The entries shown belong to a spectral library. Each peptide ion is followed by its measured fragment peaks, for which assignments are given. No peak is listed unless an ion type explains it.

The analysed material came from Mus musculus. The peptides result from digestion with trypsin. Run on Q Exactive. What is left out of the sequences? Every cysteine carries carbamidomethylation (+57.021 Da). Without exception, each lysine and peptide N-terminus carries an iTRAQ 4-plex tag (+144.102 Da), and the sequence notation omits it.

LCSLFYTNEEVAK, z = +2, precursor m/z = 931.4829
- 120.08;7 <imm(F)>
- 136.08;10 <imm(Y)>
- 145.11;40 <tag ion>
- 230.20;7 <a1>
- 258.19;12 <b1>
- 291.21;100 <y1>
- 362.25;27 <y2>
- 418.22;10 <b2>
- 461.32;11 <y3>
- 477.26;6 <a3>
- 487.24;16 <b3-H2O>
- 505.26;19 <b3>
- 590.35;11 <a4>
- 600.33;17 <b4-H2O>
- 618.34;13 <b4>
- 765.41;13 <b5>
- 833.45;6 <y6>
- 934.49;7 <y7>
- 1097.55;6 <y8>
Estimated confidence: 99%

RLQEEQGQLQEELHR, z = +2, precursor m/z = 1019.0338
- 110.07;47 <imm(H)>
- 145.11;30 <tag ion>
- 158.09;15 <y1-NH3>
- 175.12;100 <y1>
- 295.15;16 <y2-NH3>
- 312.18;11 <y2>
- 397.27;18 <b2-NH3>
- 414.29;9 <b2>
- 425.26;22 <y3>
- 500.23;8 <internal-LQEE>
- 525.33;15 <b3-NH3>
- 554.30;22 <y4>
- 557.29;34 <b8++>
- 654.37;17 <b4-NH3>
- 772.45;11 <a5>
- 783.41;9 <b5-NH3>
- 800.44;22 <b5>
- 911.47;13 <b6-NH3>
- 985.52;13 <b7>
- 1010.52;15 <precursor-NH3++>
- 1096.55;9 <b8-NH3>
- 1113.58;9 <b8>
- 1198.66;12 <a9>
- 1226.65;8 <b9>
- 1455.77;12 <a11>
- 1483.75;12 <b11>
- 1495.71;11 <y12>
Estimated confidence: 99%

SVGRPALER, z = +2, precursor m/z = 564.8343
- 112.09;6 <imm(R-NH3)>
- 145.11;18 <tag ion>
- 157.11;4 <y1-H2O>
- 158.09;15 <y1-NH3>
- 175.12;100 <y1>
- 204.15;5 <a1>
- 232.14;14 <b1>
- 303.21;4 <a2>
- 331.21;7 <b2>
- 477.78;4 <b8++>
- 527.31;13 <b4-NH3>
- 544.33;11 <b4>
- 555.83;14 <precursor-H2O++>
- 556.32;55 <precursor-NH3++>
- 585.34;28 <y5>
- 695.40;6 <b6-NH3>
- 781.43;9 <y7-NH3>
- 880.50;8 <y8-NH3>
- 926.55;15 <a8>
- 954.55;14 <b8>
Estimated confidence: 95%

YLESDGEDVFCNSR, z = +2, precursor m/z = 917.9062
- 112.09;7 <imm(R-NH3)>
- 120.08;14 <imm(F)>
- 133.04;12 <imm(C(cam))>
- 136.08;6 <imm(Y)>
- 145.11;80 <tag ion>
- 158.09;9 <y1-NH3>
- 175.12;52 <y1>
- 202.08;8 <internal-NS>
- 245.12;8 <y2-NH3>
- 262.15;21 <y2>
- 275.08;9 <internal-CN>
- 280.18;26 <a1>
- 302.10;14 <internal-DGE>
- 308.11;10 <internal-FC>
- 308.17;88 <b1>
- 359.17;19 <y3-NH3>
- 362.11;7 <internal-CNS>
- 376.19;11 <y3>
- 393.26;10 <a2>
- 417.12;8 <internal-DGED>
- 421.26;17 <b2>
- 519.20;18 <y4-NH3>
- 522.30;9 <a3>
- 536.22;15 <y4>
- 550.30;30 <b3>
- 666.27;9 <y5-NH3>
- 683.29;21 <y5>
- 752.35;22 <b5>
- 765.34;7 <y6-NH3>
- 782.36;100 <y6>
- 809.38;6 <b6>
- 880.36;8 <y7-NH3>
- 897.38;24 <y7>
- 938.42;7 <b7>
- 1026.43;6 <y8>
- 1035.44;9 <b8-H2O>
- 1053.45;19 <b8>
- 1066.43;7 <y9-NH3>
- 1083.45;82 <y9>
- 1181.46;7 <y10-NH3>
- 1198.48;13 <y10>
- 1285.51;30 <y11>
- 1396.54;9 <y12-H2O>
- 1414.55;16 <y12>
- 1527.64;18 <y13>
Estimated confidence: 99%

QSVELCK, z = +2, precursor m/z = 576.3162
- 145.11;87 <tag ion>
- 245.17;5 <a1>
- 273.17;9 <b1>
- 291.21;100 <y1>
- 360.20;7 <b2>
- 451.24;37 <y2>
- 459.27;5 <b3>
- 564.33;14 <y3>
- 567.81;10 <precursor-NH3++>
- 588.31;11 <b4>
- 675.36;5 <y4-H2O>
- 693.37;11 <y4>
- 792.44;6 <y5>
- 879.47;19 <y6>
Estimated confidence: 90%